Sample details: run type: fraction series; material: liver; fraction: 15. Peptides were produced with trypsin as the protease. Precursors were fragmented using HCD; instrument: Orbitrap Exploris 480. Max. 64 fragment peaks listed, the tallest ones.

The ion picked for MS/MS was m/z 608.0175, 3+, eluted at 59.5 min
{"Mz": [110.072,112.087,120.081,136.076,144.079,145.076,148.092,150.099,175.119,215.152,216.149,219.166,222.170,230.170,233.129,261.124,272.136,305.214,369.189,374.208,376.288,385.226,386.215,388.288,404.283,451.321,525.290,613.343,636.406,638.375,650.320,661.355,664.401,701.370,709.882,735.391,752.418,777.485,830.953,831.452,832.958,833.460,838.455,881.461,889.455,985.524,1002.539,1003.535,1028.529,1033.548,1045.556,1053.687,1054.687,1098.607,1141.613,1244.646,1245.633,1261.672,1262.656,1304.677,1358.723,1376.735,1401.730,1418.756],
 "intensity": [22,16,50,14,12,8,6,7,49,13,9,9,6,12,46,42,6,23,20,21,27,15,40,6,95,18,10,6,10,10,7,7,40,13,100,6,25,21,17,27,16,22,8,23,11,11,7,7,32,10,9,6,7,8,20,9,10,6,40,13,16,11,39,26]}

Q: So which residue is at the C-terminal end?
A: That is arginine (R).

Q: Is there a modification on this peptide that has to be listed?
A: Yes, the peptide is modified: a TMTpro tag on the N-terminus.

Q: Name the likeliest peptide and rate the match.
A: (+304.21)-VPYLFENLRPNR (high, 99%)

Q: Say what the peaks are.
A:
imm R-NH3: 112.087
imm F: 120.081
imm Y: 136.076
y1: 175.119
internal PY-CO: 233.129
internal PY: 261.124
y2-NH3: 272.136
intact tag: 305.214
y3-NH3: 369.189
internal PYL: 374.208
a1: 376.288
y6++: 385.226
y3: 386.215
b1: 404.283
y4-NH3: 525.290
a3: 636.406
y5-NH3: 638.375
internal PYLFE: 650.320
y10++: 661.355
b3: 664.401
y11-NH3++: 701.370
y11++: 709.882
y6-NH3: 752.418
b4: 777.485
y7-NH3: 881.461
y8-NH3: 1028.529
y8: 1045.556
y9-NH3: 1141.613
y10-NH3: 1304.677
y11-NH3: 1401.730
y11: 1418.756

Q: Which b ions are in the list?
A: b1, b3 and b4.